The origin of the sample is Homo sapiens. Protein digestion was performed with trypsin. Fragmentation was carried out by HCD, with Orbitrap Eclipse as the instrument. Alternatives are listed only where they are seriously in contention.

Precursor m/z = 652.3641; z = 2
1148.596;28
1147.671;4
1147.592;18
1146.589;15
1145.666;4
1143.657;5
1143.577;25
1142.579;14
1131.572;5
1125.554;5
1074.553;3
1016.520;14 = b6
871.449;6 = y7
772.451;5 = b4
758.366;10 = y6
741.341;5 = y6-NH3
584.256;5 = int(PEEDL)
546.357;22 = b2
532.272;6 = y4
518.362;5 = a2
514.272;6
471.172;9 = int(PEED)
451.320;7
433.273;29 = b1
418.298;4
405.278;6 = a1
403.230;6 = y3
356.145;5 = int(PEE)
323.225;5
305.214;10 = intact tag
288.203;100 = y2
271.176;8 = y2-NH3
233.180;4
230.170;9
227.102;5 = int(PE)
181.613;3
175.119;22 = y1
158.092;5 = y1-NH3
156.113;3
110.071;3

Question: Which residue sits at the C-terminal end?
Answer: Arginine (R).

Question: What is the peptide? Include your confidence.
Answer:
1. (+304.21)-QLPEEDLR 0.99

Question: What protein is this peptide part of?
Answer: RNA-binding protein 12B (RBM12B, Q8IXT5), residues 845 to 852.

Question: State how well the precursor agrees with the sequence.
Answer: Referenced to the computed m/z of 652.3625, the error is +2.5 ppm.

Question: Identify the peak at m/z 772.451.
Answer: m/z 772.451 is identified as b4, representing the first 4 residues (QLPE), charge 1+.

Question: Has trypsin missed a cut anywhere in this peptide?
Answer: The peptide contains none.